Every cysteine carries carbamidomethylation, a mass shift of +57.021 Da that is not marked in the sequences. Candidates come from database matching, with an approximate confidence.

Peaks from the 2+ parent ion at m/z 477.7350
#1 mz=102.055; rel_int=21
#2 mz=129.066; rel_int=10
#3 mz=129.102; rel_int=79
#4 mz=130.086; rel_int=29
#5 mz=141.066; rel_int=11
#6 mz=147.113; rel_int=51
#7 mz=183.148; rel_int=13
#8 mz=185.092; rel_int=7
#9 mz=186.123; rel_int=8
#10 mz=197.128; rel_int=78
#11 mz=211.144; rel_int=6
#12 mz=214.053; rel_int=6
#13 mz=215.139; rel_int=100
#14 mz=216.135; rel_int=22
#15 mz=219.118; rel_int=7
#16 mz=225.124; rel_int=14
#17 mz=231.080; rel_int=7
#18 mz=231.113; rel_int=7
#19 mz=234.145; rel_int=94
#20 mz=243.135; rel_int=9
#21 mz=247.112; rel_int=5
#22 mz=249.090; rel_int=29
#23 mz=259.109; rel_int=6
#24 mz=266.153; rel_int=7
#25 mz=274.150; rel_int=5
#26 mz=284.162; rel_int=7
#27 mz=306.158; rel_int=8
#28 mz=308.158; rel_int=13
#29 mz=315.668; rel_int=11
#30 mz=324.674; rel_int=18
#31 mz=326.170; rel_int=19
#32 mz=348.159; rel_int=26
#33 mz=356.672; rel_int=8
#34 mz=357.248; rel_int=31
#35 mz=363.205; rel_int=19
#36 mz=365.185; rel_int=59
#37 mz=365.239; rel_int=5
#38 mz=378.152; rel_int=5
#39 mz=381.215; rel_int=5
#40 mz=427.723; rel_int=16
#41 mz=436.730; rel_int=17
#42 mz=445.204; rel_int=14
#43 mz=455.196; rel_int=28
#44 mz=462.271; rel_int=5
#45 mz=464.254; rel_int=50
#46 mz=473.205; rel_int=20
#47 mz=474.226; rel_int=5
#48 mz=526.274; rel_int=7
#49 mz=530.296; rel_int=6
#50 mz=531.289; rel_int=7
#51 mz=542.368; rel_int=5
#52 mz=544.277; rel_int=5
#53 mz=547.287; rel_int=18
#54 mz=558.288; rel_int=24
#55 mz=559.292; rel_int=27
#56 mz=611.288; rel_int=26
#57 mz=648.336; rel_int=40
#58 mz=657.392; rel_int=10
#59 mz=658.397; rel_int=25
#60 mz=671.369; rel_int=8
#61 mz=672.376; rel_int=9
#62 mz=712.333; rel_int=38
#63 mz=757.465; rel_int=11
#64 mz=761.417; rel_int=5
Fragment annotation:
147.113	y1 +K
234.145	y2 +S
365.185	y3 +M
464.254	y4 +V
611.288	y5 +M[Oxidation]
712.333	y6 +T
356.672	y6 2+
243.135	b2 +EL
129.102	y1-H2O
130.086	y1-NH3
216.135	y2-H2O
348.159	y3-NH3
547.287	y5-CH4SO
648.336	y6-CH4SO
324.674	y6-CH4SO 2+
761.417	y7-CH4SO
225.124	b2-H2O
326.170	b3-H2O
473.205	b4-H2O
102.055	a1
215.139	a2
219.118	internal-M[Oxidation]V-CO
231.080	internal-TM[Oxidation]-H2O
247.112	internal-M[Oxidation]V
249.090	internal-TM[Oxidation]
378.152	internal-M[Oxidation]VM
First choice: ELTM[Oxidation]VMSK
Chance of being right: 99%
Formula: C39H71N9O14S2
Mass error: -0.8 ppm
Stretches of unproven order: E1-L2

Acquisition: Taxonomy: Cupriavidus metallidurans CH34. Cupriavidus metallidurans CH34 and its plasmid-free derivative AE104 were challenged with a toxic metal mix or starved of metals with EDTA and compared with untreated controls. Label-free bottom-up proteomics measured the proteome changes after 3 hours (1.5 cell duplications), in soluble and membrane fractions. Sample conditions: medium: Tris-buffered mineral salt medium with sodium gluconate. Enzyme: trypsin. The spectra come from Orbitrap Exploris 480, and fragmentation was by HCD.